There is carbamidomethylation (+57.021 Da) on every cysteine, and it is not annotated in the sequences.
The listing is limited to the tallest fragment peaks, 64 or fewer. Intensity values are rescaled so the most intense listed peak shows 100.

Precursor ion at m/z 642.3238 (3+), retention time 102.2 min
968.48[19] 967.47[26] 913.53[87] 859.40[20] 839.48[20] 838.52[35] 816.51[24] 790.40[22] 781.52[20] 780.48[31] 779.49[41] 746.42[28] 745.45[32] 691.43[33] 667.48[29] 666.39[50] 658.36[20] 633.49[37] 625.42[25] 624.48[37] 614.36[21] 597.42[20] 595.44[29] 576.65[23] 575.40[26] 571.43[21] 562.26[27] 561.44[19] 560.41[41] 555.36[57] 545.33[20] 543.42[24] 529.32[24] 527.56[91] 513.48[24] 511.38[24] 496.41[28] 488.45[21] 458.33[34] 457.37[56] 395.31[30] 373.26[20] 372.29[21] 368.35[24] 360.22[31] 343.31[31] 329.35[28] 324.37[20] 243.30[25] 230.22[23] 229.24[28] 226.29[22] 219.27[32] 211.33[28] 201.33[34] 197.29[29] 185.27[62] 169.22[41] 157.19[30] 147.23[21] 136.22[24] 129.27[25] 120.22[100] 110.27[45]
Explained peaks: 120.22 imm(F) | 147.23 y1+ | 157.19 a2+ | 185.27 b2+ | 395.31 b4+ | 560.41 y5+ | 561.44 y5+ M+1 | 691.43 y6+ | 838.52 y7+ | 839.48 y7+ M+1 | 859.40 b8+ | 967.47 y8+ | 968.48 y8+ M+1
What it could be:
#1 LAIPM(ox)DMAVEFMTQIAK [medium]
#2 LAIPMDM(ox)AVEFMTQIAK [very low]
The site of the modification is ambiguous.
Precursor neutral mass: 1923.950 Da

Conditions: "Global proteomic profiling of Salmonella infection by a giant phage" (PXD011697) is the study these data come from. The origin of the sample is Salmonella phage SPN3US. Experimental condition: material: cells; medium: M9CA medium with glucose. Cleaved with trypsin. The mass spectrometer used for acquisition was Orbitrap Fusion Lumos. Fragment masses are of low resolution, good to about 0.5 m/z.